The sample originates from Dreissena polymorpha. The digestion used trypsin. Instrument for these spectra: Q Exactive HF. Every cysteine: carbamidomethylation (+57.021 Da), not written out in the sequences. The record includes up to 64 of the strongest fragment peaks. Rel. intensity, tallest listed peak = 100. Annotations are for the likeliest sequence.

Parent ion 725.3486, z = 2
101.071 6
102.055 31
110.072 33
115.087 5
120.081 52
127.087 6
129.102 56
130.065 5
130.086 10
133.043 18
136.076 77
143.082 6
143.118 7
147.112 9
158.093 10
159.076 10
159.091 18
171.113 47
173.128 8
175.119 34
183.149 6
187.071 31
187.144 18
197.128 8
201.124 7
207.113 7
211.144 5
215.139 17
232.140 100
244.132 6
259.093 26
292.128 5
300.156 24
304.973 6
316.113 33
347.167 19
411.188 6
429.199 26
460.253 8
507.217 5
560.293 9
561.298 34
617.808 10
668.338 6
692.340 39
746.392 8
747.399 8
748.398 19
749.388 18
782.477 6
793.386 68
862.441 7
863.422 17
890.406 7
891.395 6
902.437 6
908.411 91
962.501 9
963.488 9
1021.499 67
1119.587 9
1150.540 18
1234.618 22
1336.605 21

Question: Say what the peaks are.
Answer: {"y1 +R": 175.119, "y2 +G": 232.140, "y3 +D": 347.167, "y4 +L": 460.253, "y5 +T": 561.298, "y6 +M": 692.340, "y7 +T": 793.386, "y8 +D": 908.411, "y9 +L": 1021.499, "y10 +E": 1150.540, "y12 +GE": 1336.605, "b2 +LG": 171.113, "b3 +E": 300.156, "b4 +E": 429.199, "y1-NH3": 158.093, "y8-H2O": 890.406, "y8-NH3": 891.395, "b4-H2O": 411.188, "a2": 143.118, "int. GE-CO": 159.076, "int. GE": 187.071, "int. TL-CO": 187.144, "int. TL-H2O": 197.128, "int. TL": 215.139, "int. EE": 259.093, "int. GEE": 316.113, "imm. E": 102.055}

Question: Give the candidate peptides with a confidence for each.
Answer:
  LGEELDTMTLDGR 0.99

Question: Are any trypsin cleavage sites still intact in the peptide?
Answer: Zero.

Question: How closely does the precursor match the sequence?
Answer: Error in ppm: +0.6 (calculated m/z 725.3481).